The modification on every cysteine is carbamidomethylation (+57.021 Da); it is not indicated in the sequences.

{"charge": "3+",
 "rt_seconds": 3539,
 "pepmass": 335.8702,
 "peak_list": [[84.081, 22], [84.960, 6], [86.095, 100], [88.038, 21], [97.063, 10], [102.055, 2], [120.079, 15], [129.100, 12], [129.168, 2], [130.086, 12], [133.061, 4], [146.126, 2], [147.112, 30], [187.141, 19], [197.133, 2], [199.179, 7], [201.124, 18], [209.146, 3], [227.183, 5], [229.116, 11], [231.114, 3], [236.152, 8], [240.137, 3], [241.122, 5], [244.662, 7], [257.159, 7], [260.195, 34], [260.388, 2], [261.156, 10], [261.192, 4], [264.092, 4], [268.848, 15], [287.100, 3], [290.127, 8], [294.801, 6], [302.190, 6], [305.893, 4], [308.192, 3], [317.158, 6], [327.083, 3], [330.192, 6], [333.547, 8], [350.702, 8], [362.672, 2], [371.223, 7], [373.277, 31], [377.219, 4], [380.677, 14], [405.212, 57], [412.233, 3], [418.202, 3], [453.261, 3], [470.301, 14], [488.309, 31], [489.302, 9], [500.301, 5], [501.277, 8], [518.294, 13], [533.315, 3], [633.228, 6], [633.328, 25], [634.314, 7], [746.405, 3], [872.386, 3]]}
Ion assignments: {"y1+ +K": 147.112, "y2+ +L": 260.195, "y3+ +I": 373.277, "y3++": 187.141, "y4+ +D": 488.309, "y4++": 244.662, "b3+ +KEF": 405.212, "b4+ +I": 518.294, "b5+ +D": 633.328, "b5++": 317.158, "b6+ +I": 746.405, "y1-H2O+": 129.100, "y1-NH3+": 130.086, "y4-H2O+": 470.301, "b2-H2O+": 240.137, "b2-NH3+": 241.122, "b4-NH3+": 501.277, "a3+": 377.219, "precursor-NH3+++": 330.192, "internal ID-CO": 201.124, "internal ID": 229.116, "internal FI": 261.156, "immonium K-NH3": 84.081, "immonium L/I": 86.095, "immonium D": 88.038, "immonium E": 102.055, "immonium F": 120.079}
Hits:
  KEFIDILK	very strong, 98%
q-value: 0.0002
Source protein: Glutathione S-transferase (L484_002960, W9RU43)
Protein positions: 125-132
Neutral mass: 1004.589 Da
Residues the ladder does not order: K1-F3

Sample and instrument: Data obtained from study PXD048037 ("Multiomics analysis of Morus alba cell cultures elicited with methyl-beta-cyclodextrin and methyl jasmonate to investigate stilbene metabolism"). The sample is from Morus alba. Cleaved with trypsin. Recorded with CID fragmentation (instrument: 6550 iFunnel Q-TOF LC/MS).